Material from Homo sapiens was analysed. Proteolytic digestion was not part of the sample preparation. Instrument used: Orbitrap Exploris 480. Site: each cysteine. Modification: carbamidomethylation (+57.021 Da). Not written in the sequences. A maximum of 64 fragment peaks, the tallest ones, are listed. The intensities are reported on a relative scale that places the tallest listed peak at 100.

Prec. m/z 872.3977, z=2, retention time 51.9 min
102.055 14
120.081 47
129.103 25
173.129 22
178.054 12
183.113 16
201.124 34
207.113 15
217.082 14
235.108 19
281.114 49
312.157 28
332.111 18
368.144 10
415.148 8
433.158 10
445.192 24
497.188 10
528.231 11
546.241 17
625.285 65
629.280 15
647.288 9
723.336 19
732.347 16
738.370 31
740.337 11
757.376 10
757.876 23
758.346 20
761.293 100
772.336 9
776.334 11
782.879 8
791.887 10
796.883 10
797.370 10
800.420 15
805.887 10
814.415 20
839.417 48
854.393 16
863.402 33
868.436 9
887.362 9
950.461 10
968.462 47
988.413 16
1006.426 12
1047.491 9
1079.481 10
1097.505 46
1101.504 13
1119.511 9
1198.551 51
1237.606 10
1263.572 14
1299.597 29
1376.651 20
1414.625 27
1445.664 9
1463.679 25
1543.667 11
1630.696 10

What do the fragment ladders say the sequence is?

The precursor appears at m/z 872.3977 with charge 2+; its neutral mass is 1742.781 Da.

Reading from the C-terminal end, the y series starts at water plus a proton (19.018):
y2 281.114: +262.096 = perhaps D + F, or M + M (order unknown)
y3 368.144: +87.030 = S
y4 497.188: +129.044 = E
y5 625.285: +128.097 = K
y6 738.370: +113.085 = L/I
y7 839.417: +101.047 = T
y8 968.462: +129.045 = E
y9 1097.505: +129.043 = E
y10 1198.551: +101.046 = T
y11 1299.597: +101.046 = T
y12 1414.625: +115.028 = D
y13 1543.667: +129.042 = E
y14 1630.696: +87.029 = S
Difference between MH+ and the last y ion: 113.09 = L/I

For the b series, read from the N-terminus and start from a proton (1.007):
b2 201.124: +200.117 = perhaps L/I + S, or T + V (order unknown)
b4 445.192: +244.068 = perhaps D + E (order unknown)
b5 546.241: +101.049 = T
b6 647.288: +101.047 = T
b7 776.334: +129.046 = E
b9 1006.426: +230.092 = perhaps E + T, or M + V (order unknown)
b10 1119.511: +113.085 = L/I
b12 1376.651: +257.140 = perhaps E + K, or R + T (order unknown)
b13 1463.679: +87.028 = S
MH+ less water exceeds the last b ion by 262.10, corresponding to perhaps D + F, or M + M (order unknown)

What the steps support is LSEDTTEETLKES<gap 262.096>; they leave the rest open. L stands for leucine or isoleucine, which have the same mass.

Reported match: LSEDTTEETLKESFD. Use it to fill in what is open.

262.096: FD, 262.095 by calculation
Its calculated mass is 1742.773 Da, and the precursor gives 1742.781.

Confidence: confident
Peak assignments: Imm-E 102.06 | Imm-F 120.08 | a_2 173.13 | b_2-H2O 183.11 | b_2 201.12 | int SF-CO 207.11 | int SE 217.08 | int SF 235.11 | y_2 281.11 | b_3-H2O 312.16 | int SED 332.11 | y_3 368.14 | int SEDT 433.16 | b_4 445.19 | y_4 497.19 | b_5-H2O 528.23 | b_5 546.24 | y_5 625.29 | b_6-H2O 629.28 | b_6 647.29 | b_13-H2O^2+ 723.34 | b_13^2+ 732.35 | y_6 738.37 | y_13^2+ 772.34 | b_7 776.33 | b_14-NH3^2+ 797.37 | b_14^2+ 805.89 | y_7 839.42 | prec-H2O^2+ 863.40 | b_8-H2O 887.36 | y_8 968.46 | b_9-H2O 988.41 | b_9 1006.43 | y_9-H2O 1079.48 | y_9 1097.51 | b_10-H2O 1101.50 | b_10 1119.51 | y_10 1198.55 | y_11 1299.60 | b_12 1376.65 | y_12 1414.63 | b_13-H2O 1445.66 | b_13 1463.68 | y_13 1543.67 | y_14 1630.70